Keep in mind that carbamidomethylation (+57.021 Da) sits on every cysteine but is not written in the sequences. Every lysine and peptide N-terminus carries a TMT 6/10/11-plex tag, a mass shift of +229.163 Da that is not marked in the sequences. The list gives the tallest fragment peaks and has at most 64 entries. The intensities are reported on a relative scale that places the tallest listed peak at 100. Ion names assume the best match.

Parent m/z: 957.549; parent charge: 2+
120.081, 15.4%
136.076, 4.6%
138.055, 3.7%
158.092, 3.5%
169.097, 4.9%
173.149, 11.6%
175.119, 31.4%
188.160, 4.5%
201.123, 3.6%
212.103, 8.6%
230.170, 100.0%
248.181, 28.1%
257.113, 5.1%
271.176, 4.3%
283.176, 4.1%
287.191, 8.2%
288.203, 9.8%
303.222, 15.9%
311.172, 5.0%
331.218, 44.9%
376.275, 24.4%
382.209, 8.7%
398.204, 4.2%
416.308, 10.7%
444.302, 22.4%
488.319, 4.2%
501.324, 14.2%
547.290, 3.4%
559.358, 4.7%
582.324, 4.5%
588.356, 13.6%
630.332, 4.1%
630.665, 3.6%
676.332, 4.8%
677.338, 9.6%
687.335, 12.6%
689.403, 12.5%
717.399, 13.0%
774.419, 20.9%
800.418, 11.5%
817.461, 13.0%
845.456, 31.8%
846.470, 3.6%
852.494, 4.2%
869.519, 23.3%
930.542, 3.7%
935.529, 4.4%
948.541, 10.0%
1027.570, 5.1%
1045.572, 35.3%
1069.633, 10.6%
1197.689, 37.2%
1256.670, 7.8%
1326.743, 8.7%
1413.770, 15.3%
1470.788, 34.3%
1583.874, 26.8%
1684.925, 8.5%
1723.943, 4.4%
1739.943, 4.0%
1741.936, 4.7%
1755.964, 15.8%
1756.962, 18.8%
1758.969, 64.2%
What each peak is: y1 +R at 175.119, y2 +L at 288.203, y4 +SL at 488.319, y5 +A at 559.358, y9 at 869.519, y11 +LS at 1069.633, y13 +GA at 1197.689, y14 +E at 1326.743, y15 +S at 1413.770, y16 +G at 1470.788, y17 +L at 1583.874, b1 +T at 331.218, b2 +L at 444.302, b3 +G at 501.324, b4 +S at 588.356, b5 +E at 717.399, b6 +G at 774.419, b7 +A at 845.456, b9 +LS at 1045.572, b12 +PGG at 1256.670, y1-NH3 at 158.092, y2-NH3 at 271.176, y9-NH3 at 852.494, b9-H2O at 1027.570, a1 at 303.222, a2 at 416.308, a5 at 689.403, a7 at 817.461, precursor-H2O++ at 948.541, internal-LS at 201.123, internal-PGG at 212.103, internal-PGGV at 311.172, internal-PGGVA at 382.209, cleaved tag at 230.170
Sequence: TLGSEGALSPGGVASLLR (high)
Monoisotopic mass: 1913.0785 Da
Bonds covered: 13 of 17
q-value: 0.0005
Neutral mass: 1913.083 Da
Order not fixed by the main ion series: L8-S9, P10-G12, S15-L16

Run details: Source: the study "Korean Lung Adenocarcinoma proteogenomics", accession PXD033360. Derived from Homo sapiens. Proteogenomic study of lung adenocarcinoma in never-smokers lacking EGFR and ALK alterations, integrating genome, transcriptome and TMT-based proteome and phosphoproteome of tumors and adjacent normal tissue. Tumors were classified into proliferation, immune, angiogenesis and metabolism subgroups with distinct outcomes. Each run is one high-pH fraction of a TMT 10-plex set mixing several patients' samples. Cleavage enzyme: trypsin. Tandem mass spectra were obtained on Q Exactive by means of HCD fragmentation.